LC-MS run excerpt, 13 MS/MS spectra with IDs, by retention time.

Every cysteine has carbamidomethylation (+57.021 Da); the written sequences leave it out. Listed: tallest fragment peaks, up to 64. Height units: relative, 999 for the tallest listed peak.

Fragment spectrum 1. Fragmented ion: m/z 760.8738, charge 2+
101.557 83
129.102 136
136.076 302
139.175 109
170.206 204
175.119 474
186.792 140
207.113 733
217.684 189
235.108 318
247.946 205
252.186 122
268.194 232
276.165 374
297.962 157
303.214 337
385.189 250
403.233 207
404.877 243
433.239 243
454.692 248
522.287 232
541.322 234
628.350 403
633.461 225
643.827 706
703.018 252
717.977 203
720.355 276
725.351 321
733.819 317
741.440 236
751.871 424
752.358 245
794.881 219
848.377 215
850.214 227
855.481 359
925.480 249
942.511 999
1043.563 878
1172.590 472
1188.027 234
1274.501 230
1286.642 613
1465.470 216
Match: AYNETSNLSTHKR - secure, 99%
Fragment annotation: 136.076 is imm. Y; 175.119 is y1; 207.113 is a2; 235.108 is b2; 303.214 is y2; 522.287 is y9^2; 541.322 is y4; 628.350 is y5; 643.827 is y11^2; 725.351 is y12^2; 741.440 is y6; 751.871 is parent-H2O^2; 752.358 is parent-NH3^2; 855.481 is y7; 925.480 is y8-NH3; 942.511 is y8; 1043.563 is y9; 1172.590 is y10; 1286.642 is y11

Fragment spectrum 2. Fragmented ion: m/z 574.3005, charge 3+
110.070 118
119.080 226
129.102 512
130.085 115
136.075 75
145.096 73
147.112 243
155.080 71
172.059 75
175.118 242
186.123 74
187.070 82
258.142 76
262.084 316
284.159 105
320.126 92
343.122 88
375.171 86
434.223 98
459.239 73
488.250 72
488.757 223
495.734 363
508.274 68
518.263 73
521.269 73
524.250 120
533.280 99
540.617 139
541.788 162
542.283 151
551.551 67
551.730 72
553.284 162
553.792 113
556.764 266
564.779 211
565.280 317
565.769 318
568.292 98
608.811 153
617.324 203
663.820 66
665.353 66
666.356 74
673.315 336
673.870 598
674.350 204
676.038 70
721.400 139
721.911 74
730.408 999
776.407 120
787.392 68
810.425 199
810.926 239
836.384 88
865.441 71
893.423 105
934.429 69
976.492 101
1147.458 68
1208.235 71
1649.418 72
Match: TCLIQHQRIHTGEK - probable, 90%
Fragment annotation: 110.070 is imm. H; 129.102 is y1-H2O; 130.085 is y1-NH3; 147.112 is y1; 258.142 is y2-H2O; 262.084 is b2; 375.171 is b3; 434.223 is y4; 488.250 is b4; 540.617 is y13^3; 568.292 is parent-H2O^3; 608.811 is y10-NH3^2; 617.324 is y10^2; 665.353 is y11-NH3^2; 666.356 is y6-H2O; 673.870 is y11^2; 721.400 is y12-H2O^2; 730.408 is y12^2; 810.425 is y13^2; 810.926 is y13^2 isotope

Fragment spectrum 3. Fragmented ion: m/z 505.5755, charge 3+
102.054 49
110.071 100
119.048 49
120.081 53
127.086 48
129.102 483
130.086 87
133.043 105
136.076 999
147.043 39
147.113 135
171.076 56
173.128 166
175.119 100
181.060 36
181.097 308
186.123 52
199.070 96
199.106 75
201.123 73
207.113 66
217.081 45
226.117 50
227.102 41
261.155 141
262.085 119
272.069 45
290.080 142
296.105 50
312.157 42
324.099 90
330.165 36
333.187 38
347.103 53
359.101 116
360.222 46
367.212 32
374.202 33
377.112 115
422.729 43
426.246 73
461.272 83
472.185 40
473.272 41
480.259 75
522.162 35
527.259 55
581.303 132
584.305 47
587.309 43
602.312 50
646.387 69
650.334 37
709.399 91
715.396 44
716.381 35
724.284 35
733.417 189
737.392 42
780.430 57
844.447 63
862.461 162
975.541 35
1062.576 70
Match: YCESIESGKTVNK - secure, 99%
Fragment annotation: 102.054 is imm. E; 129.102 is y1-H2O; 130.086 is y1-NH3; 133.043 is imm. C(cam); 136.076 is imm. Y; 147.113 is y1; 173.128 is int. SI-CO; 186.123 is int. GK; 199.070 is int. ES-H2O; 201.123 is int. SI; 217.081 is int. ES; 261.155 is y2; 262.085 is int. CE-CO; 272.069 is int. CE-H2O; 290.080 is int. CE; 296.105 is a2; 312.157 is int. ESI-H2O; 324.099 is b2; 330.165 is int. ESI; 359.101 is int. CES-H2O; 360.222 is y3; 367.212 is y7^2; 374.202 is int. SGKT; 377.112 is int. CES; 422.729 is y8-H2O^2; 461.272 is y4; 522.162 is b4-H2O; 587.309 is y11-H2O^2; 646.387 is y6; 733.417 is y7; 844.447 is y8-H2O; 862.461 is y8; 975.541 is y9; 1062.576 is y10

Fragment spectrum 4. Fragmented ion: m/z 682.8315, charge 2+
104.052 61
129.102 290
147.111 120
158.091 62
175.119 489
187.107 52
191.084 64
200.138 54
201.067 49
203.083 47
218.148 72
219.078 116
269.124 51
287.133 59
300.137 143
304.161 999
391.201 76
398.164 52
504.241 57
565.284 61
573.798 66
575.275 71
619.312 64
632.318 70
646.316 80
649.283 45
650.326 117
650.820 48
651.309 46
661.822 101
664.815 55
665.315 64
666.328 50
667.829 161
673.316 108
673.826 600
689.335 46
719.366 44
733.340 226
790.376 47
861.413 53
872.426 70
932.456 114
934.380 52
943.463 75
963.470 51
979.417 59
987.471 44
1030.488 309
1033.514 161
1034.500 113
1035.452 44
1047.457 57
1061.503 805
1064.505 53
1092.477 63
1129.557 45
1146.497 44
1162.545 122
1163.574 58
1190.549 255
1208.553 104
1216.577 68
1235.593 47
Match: MSVSARSAAAEER - secure, 99%
Fragment annotation: 104.052 is imm. M; 158.091 is y1-NH3; 175.119 is y1; 187.107 is int. SV; 191.084 is a2; 201.067 is b2-H2O; 219.078 is b2; 287.133 is y2-NH3; 300.137 is b3-H2O; 304.161 is y2; 504.241 is y4; 565.284 is y11-NH3^2; 573.798 is y11^2; 575.275 is y5; 632.318 is b6; 646.316 is y6; 673.826 is parent-H2O^2; 733.340 is y7; 790.376 is b8; 861.413 is b9; 872.426 is y8-NH3; 932.456 is b10; 943.463 is y9-NH3; 1030.488 is y10-NH3; 1061.503 is b11; 1129.557 is y11-NH3; 1162.545 is a12; 1190.549 is b12; 1216.577 is y12-NH3

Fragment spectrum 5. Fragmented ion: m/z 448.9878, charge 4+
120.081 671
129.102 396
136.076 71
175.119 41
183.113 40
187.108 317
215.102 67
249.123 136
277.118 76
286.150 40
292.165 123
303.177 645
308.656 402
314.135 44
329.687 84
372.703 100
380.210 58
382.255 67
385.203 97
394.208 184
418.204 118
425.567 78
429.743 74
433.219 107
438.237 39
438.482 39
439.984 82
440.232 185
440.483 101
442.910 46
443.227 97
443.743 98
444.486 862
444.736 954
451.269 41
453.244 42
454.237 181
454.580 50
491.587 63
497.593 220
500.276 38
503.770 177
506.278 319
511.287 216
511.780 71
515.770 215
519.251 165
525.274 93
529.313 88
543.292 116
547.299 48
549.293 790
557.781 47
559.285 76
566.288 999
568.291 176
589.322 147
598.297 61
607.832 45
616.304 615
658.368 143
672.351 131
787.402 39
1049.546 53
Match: FERPKEVYKPTDQR - secure, 99%
Fragment annotation: 120.081 is imm. F; 136.076 is imm. Y; 175.119 is y1; 249.123 is a2; 277.118 is b2; 286.150 is y2-NH3; 292.165 is int. YK; 303.177 is y2; 308.656 is y5^2; 314.135 is int. PTD; 329.687 is b5^2; 372.703 is y6^2; 382.255 is int. RPK; 385.203 is b6-H2O^2; 394.208 is b6^2; 418.204 is y3; 425.567 is b10^3; 433.219 is b3; 443.743 is b7^2; 444.486 is parent-H2O^4; 444.736 is parent-NH3^4; 454.237 is y7^2; 497.593 is b12^3; 503.770 is y8^2; 506.278 is y12^3; 519.251 is y4; 525.274 is b8^2; 549.293 is y13^3; 559.285 is y9-H2O^2; 568.291 is y9^2; 589.322 is b9^2; 598.297 is y5-H2O; 616.304 is y5; 658.368 is b5; 672.351 is y11-NH3^2; 787.402 is b6; 1049.546 is b8

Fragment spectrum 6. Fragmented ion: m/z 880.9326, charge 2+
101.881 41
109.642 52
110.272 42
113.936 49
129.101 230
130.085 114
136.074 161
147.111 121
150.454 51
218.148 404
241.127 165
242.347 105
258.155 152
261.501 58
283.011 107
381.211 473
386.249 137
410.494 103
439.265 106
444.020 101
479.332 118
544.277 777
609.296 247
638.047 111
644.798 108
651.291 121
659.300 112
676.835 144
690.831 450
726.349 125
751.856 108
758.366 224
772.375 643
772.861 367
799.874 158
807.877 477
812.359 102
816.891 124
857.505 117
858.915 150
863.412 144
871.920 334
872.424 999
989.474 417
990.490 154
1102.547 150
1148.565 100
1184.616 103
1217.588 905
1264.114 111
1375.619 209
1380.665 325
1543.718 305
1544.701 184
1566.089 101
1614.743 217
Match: TRKPYNNDIDYYAK - secure, 99%
Fragment annotation: 129.101 is y1-H2O; 130.085 is y1-NH3; 136.074 is imm. Y; 147.111 is y1; 218.148 is y2; 241.127 is b2-NH3; 258.155 is b2; 381.211 is y3; 386.249 is b3; 544.277 is y4; 609.296 is b10^2; 659.300 is y5; 690.831 is b11^2; 772.375 is y6; 807.877 is b13^2; 871.920 is parent-H2O^2; 872.424 is parent-NH3^2; 989.474 is b8; 1102.547 is b9; 1217.588 is b10; 1375.619 is y11; 1380.665 is b11; 1543.718 is b12; 1614.743 is b13

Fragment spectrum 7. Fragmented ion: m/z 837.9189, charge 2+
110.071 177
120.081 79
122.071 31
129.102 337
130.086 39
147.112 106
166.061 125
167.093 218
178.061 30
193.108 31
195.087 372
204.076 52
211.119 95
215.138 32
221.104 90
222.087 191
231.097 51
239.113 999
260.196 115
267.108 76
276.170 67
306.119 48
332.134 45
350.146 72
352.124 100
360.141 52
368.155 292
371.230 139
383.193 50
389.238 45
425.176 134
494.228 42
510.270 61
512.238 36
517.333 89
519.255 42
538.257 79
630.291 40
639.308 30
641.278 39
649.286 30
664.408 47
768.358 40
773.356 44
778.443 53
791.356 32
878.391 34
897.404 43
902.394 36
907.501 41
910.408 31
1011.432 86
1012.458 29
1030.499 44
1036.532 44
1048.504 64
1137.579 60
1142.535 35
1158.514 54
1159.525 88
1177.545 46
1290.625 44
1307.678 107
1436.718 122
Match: THEGLTEENFKELK - secure, 99%
Fragment annotation: 110.071 is imm. H; 120.081 is imm. F; 129.102 is y1-H2O; 130.086 is y1-NH3; 147.112 is y1; 211.119 is a2; 215.138 is int. LT; 221.104 is b2-H2O; 231.097 is int. TE; 239.113 is b2; 260.196 is y2; 267.108 is int. HE; 276.170 is int. FK; 350.146 is b3-H2O; 360.141 is int. TEE; 368.155 is b3; 371.230 is y3-H2O; 389.238 is y3; 425.176 is b4; 510.270 is a5; 517.333 is y4; 519.255 is int. ENFK; 538.257 is b5; 639.308 is b6; 664.408 is y5; 768.358 is b7; 778.443 is y6; 897.404 is b8; 1011.432 is b9; 1036.532 is y8; 1137.579 is y9; 1158.514 is b10; 1307.678 is y11; 1436.718 is y12

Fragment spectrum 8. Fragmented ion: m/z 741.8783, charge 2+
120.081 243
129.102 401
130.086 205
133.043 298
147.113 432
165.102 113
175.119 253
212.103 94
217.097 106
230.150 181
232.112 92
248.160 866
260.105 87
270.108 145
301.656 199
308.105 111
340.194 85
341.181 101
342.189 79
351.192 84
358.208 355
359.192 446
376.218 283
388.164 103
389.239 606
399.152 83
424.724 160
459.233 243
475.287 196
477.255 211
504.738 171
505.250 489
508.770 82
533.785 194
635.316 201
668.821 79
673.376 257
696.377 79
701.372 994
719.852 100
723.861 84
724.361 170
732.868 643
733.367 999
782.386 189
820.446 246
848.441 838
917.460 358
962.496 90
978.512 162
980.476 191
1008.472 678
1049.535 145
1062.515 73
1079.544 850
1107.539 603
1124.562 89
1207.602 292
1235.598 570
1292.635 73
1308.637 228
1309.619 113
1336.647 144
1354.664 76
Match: RANYPVFCVQTK - secure, 99%
Fragment annotation: 120.081 is imm. F; 129.102 is y1-H2O; 130.086 is y1-NH3; 133.043 is imm. C(cam); 147.113 is y1; 230.150 is y2-H2O; 232.112 is int. CV-CO; 248.160 is y2; 260.105 is int. CV; 308.105 is int. FC; 342.189 is b3; 351.192 is b6^2; 358.208 is y3-H2O; 359.192 is y3-NH3; 376.218 is y3; 388.164 is int. CVQ; 424.724 is b7^2; 475.287 is y4; 477.255 is a4; 504.738 is b8^2; 505.250 is b4; 635.316 is y5; 668.821 is b11^2; 673.376 is a6; 701.372 is b6; 732.868 is parent-H2O^2; 733.367 is parent-NH3^2; 782.386 is y6; 820.446 is a7; 848.441 is b7; 978.512 is y8; 980.476 is a8; 1008.472 is b8; 1079.544 is a9; 1107.539 is b9; 1207.602 is a10; 1235.598 is b10; 1308.637 is y11-H2O; 1309.619 is y11-NH3; 1336.647 is b11

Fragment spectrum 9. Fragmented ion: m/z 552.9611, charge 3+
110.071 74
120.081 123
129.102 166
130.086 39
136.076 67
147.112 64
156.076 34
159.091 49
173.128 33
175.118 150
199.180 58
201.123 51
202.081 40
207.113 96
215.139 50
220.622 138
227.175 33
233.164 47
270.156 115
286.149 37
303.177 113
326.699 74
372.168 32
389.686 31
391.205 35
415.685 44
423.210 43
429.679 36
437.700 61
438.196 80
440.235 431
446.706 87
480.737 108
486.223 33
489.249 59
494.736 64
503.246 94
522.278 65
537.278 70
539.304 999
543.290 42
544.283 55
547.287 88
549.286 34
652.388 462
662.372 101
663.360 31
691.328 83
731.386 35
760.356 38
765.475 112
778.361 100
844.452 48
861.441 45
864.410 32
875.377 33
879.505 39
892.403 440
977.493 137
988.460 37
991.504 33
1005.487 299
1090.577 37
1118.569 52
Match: SFRWNSNLIVHQR - secure, 99%
Fragment annotation: 110.071 is imm. H; 120.081 is imm. F; 159.091 is imm. W; 175.118 is y1; 199.180 is int. LI-CO; 202.081 is int. NS; 207.113 is a2; 220.622 is y3^2; 227.175 is int. LI; 270.156 is y4^2; 286.149 is y2-NH3; 303.177 is y2; 326.699 is y5^2; 389.686 is b6^2; 391.205 is b3; 423.210 is y3-NH3; 437.700 is b7-H2O^2; 438.196 is b7-NH3^2; 440.235 is y3; 446.706 is b7^2; 494.736 is b8-NH3^2; 503.246 is b8^2; 522.278 is y4-NH3; 539.304 is y4; 547.287 is parent-NH3^3; 652.388 is y5; 691.328 is b5; 760.356 is b6-H2O; 765.475 is y6; 778.361 is b6; 864.410 is a7; 875.377 is b7-NH3; 879.505 is y7; 892.403 is b7; 977.493 is a8; 988.460 is b8-NH3; 1005.487 is b8; 1090.577 is a9; 1118.569 is b9

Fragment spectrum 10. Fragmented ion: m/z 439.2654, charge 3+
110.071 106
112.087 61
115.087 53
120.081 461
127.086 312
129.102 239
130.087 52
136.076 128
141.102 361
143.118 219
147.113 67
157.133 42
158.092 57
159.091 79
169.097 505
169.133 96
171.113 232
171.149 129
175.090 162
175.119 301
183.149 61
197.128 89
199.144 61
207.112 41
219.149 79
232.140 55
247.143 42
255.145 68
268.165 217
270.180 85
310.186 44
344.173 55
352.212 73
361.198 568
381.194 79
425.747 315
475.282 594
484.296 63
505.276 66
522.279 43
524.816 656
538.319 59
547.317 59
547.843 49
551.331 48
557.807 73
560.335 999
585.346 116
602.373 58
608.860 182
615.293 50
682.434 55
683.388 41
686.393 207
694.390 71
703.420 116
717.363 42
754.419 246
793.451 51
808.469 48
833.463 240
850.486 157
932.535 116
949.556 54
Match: VPAVVFTTLRGR - secure, 99%
Fragment annotation: 112.087 is imm. R-NH3; 120.081 is imm. F; 141.102 is int. PA-CO; 143.118 is int. AV-CO; 158.092 is y1-NH3; 169.097 is int. PA; 169.133 is a2; 171.113 is int. AV; 171.149 is int. VV-CO; 175.119 is y1; 197.128 is b2; 199.144 is int. VV; 219.149 is int. VF-CO; 232.140 is y2; 247.143 is int. VF; 268.165 is b3; 270.180 is int. AVV; 352.212 is y6^2; 425.747 is y7^2; 475.282 is y8^2; 484.296 is y4-NH3; 524.816 is y9^2; 551.331 is y10-H2O^2; 560.335 is y10^2; 585.346 is y5-NH3; 602.373 is y5; 608.860 is y11^2; 686.393 is y6-NH3; 703.420 is y6; 833.463 is y7-NH3; 850.486 is y7; 932.535 is y8-NH3; 949.556 is y8

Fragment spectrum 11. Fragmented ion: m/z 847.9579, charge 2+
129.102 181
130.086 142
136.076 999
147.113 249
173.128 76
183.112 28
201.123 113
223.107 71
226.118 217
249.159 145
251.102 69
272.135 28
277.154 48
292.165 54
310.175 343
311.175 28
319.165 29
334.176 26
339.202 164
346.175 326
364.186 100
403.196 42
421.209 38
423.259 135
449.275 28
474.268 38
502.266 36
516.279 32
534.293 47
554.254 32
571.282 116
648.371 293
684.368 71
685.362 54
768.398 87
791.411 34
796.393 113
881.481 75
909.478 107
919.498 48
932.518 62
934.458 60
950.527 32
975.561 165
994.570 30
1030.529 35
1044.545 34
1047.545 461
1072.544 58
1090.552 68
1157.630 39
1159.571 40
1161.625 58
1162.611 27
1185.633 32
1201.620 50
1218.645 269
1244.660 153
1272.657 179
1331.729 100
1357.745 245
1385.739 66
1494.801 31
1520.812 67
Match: LSYLGLERDPQLYK - secure, 99%
Fragment annotation: 129.102 is y1-H2O; 130.086 is y1-NH3; 136.076 is imm. Y; 147.113 is y1; 173.128 is a2; 183.112 is b2-H2O; 201.123 is b2; 223.107 is int. SY-CO; 226.118 is int. PQ; 249.159 is int. YL-CO; 251.102 is int. SY; 272.135 is int. RD; 277.154 is int. YL; 292.165 is y2-H2O; 310.175 is y2; 334.176 is int. YLG; 339.202 is int. PQL; 346.175 is b3-H2O; 364.186 is b3; 421.209 is int. SYLG; 423.259 is y3; 502.266 is int. PQLY; 516.279 is b5-H2O; 534.293 is b5; 648.371 is y5; 684.368 is b12-H2O^2; 791.411 is y13^2; 919.498 is y7; 932.518 is b8; 1047.545 is b9; 1161.625 is y9; 1201.620 is y10-NH3; 1218.645 is y10; 1244.660 is a11; 1272.657 is b11; 1331.729 is y11; 1357.745 is a12; 1385.739 is b12; 1494.801 is y12

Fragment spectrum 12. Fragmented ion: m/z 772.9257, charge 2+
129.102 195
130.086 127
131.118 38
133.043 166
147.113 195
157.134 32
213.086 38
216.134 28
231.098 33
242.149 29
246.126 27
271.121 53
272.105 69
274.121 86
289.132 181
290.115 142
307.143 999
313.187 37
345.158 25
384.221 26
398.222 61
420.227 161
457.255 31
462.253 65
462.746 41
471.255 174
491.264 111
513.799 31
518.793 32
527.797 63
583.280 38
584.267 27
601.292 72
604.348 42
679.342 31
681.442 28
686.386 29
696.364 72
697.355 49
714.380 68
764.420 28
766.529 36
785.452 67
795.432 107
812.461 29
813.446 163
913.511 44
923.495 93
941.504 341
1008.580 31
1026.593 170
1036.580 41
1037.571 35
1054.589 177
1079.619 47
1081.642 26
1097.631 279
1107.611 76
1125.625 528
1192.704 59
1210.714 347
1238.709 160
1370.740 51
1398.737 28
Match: ETVDRLVQLAICK - secure, 99%
Fragment annotation: 129.102 is y1-H2O; 130.086 is y1-NH3; 133.043 is imm. C(cam); 147.113 is y1; 213.086 is b2-H2O; 231.098 is b2; 242.149 is int. QL; 246.126 is int. IC-CO; 274.121 is int. IC; 289.132 is y2-H2O; 290.115 is y2-NH3; 307.143 is y2; 313.187 is int. QLA; 345.158 is int. AIC; 398.222 is b7-H2O^2; 420.227 is y3; 462.253 is b8-H2O^2; 462.746 is b8-NH3^2; 471.255 is b8^2; 491.264 is y4; 518.793 is b9-H2O^2; 527.797 is b9^2; 583.280 is b5-H2O; 584.267 is b5-NH3; 601.292 is b5; 604.348 is y5; 686.386 is a6; 696.364 is b6-H2O; 697.355 is b6-NH3; 714.380 is b6; 785.452 is a7; 795.432 is b7-H2O; 813.446 is b7; 913.511 is a8; 923.495 is b8-H2O; 941.504 is b8; 1026.593 is a9; 1036.580 is b9-H2O; 1037.571 is b9-NH3; 1054.589 is b9; 1097.631 is a10; 1107.611 is b10-H2O; 1125.625 is b10; 1210.714 is a11; 1238.709 is b11; 1370.740 is a12; 1398.737 is b12

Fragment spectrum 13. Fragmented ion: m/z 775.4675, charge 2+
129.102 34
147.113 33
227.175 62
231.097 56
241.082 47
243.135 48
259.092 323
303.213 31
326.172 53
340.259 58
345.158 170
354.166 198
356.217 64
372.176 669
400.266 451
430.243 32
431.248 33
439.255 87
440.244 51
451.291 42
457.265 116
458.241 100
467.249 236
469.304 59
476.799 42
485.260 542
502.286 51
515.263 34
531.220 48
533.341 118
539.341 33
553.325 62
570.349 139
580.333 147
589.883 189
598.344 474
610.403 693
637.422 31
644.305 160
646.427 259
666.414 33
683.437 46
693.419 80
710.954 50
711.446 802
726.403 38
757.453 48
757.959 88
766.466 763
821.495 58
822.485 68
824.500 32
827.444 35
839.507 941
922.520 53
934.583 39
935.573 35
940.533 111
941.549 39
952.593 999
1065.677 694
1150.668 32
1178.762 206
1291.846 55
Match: EELLLLQTPIPRK - secure, 99%
Fragment annotation: 129.102 is y1-H2O; 147.113 is y1; 227.175 is int. LL; 231.097 is a2; 241.082 is b2-H2O; 243.135 is int. EL; 259.092 is b2; 303.213 is y2; 340.259 is int. LLL; 354.166 is b3-H2O; 356.217 is int. ELL; 372.176 is b3; 400.266 is y3; 457.265 is a4; 467.249 is b4-H2O; 469.304 is int. ELLL; 476.799 is y8^2; 485.260 is b4; 533.341 is y9^2; 570.349 is a5; 580.333 is b5-H2O; 589.883 is y10^2; 598.344 is b5; 610.403 is y5; 637.422 is y11-H2O^2; 646.427 is y11^2; 693.419 is b6-H2O; 710.954 is y12^2; 711.446 is y6; 766.466 is parent-H2O^2; 821.495 is y7-H2O; 822.485 is y7-NH3; 839.507 is y7; 922.520 is b8-H2O; 934.583 is y8-H2O; 935.573 is y8-NH3; 940.533 is b8; 952.593 is y8; 1065.677 is y9; 1150.668 is b10; 1178.762 is y10; 1291.846 is y11

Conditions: Fragmentation was carried out by HCD. No biological sample was used; the peptides were synthesised.